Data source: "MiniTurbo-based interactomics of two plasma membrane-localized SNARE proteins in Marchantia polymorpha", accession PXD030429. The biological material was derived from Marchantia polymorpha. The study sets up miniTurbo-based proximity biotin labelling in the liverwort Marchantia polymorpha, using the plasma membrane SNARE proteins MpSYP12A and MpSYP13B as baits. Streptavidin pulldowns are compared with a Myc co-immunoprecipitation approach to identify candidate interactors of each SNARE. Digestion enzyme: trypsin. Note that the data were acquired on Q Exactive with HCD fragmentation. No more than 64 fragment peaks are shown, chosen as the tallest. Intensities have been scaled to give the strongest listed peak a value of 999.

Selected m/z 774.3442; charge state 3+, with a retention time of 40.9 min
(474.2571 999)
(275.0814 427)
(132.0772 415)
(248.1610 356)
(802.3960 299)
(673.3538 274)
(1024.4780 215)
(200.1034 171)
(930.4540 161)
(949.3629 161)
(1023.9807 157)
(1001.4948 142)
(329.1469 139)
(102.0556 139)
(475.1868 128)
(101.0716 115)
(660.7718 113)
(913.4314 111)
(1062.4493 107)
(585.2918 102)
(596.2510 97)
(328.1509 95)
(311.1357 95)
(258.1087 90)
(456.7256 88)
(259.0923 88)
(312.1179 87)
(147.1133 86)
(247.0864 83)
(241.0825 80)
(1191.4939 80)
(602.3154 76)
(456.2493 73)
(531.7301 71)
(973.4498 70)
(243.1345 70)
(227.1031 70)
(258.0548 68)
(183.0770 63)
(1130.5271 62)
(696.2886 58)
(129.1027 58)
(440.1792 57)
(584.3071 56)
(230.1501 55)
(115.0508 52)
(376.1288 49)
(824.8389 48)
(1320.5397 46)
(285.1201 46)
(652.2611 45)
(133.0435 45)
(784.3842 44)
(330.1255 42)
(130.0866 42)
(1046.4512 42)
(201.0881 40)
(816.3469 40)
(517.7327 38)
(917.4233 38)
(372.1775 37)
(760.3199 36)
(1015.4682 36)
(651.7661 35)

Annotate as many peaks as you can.
- 101.07: imm(Q)
- 102.06: imm(E)
- 129.10: y1-18
- 130.09: y1-17
- 133.04: imm(C(cam))
- 147.11: y1
- 183.08: int. AE-18
- 200.10: int. AQ
- 201.09: int. AE
- 227.10: int. PE
- 230.15: y2-18
- 241.08: int. EE-18
- 243.13: int. EI
- 247.09: a2
- 248.16: y2
- 258.05: b2-17
- 258.11: int. QE
- 259.09: int. EE
- 275.08: b2
- 311.14: int. EAQ-18
- 328.15: int. PET
- 329.15: int. EAQ
- 372.18: int. EIE
- 376.13: b3
- 456.25: y4-18
- 456.73: y8-18^2
- 474.26: y4
- 475.19: b8^2
- 531.73: b9^2
- 584.31: y5-18
- 585.29: y5-17
- 596.25: b10^2
- 602.32: y5
- 651.77: b11-18^2
- 652.26: b11-17^2
- 660.77: b11^2
- 673.35: y6
- 696.29: b12^2
- 760.32: b13^2
- 784.38: y7-18
- 802.40: y7
- 824.84: b14^2
- 913.43: y8-17
- 930.45: y8
- 949.36: b8
- 973.45: y17^2
- 1001.49: y9
- 1015.47: y18-17^2
- 1023.98: y18^2
- 1024.48: y18^2 isotope
- 1062.45: b9
- 1130.53: y10
- 1191.49: b10
- 1320.54: b11

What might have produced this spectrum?
- NC(+57.02)TC(+57.02)GRAEIEEAQEAQPETK	0.99

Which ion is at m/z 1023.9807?
That peak, m/z 1023.9807, is y18^2: the last 18 residues (TCGRAEIEEAQEAQPETK), charge 2+.

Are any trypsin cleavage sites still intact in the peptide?
1; cleavage was missed after R6.

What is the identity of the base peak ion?
That peak, m/z 474.2571, is y4: the last 4 residues (PETK), charge 1+.

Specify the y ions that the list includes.
y1, y2, y4, y5, y6, y7, y8, y9, y10, y17 and y18.